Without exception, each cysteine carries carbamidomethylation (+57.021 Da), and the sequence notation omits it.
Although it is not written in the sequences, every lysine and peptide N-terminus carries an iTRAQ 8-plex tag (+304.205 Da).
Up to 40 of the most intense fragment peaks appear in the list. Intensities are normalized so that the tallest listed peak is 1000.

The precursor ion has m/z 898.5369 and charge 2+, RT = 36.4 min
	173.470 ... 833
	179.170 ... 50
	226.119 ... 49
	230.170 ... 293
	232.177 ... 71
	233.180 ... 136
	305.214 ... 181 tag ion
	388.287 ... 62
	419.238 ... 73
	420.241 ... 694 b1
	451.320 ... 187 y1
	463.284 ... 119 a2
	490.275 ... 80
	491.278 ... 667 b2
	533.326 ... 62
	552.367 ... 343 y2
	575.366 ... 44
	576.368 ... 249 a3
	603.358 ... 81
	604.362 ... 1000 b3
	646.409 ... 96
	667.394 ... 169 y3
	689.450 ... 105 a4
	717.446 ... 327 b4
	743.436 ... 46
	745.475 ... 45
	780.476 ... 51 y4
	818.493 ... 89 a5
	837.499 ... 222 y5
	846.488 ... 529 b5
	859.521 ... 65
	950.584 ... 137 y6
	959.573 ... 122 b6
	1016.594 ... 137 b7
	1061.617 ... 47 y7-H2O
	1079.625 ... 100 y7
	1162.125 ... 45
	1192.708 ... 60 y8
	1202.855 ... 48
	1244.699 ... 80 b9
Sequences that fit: {"DALIELGLDTK": 0.99}
Modifications: only the fixed ones
Calculated monoisotopic mass: 1795.0552 Da
Organism: Saccharomyces cerevisiae

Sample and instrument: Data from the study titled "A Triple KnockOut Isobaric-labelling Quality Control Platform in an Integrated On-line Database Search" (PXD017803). This sample is of Saccharomyces cerevisiae origin. Digestion was done with trypsin. MS/MS fragmentation: HCD.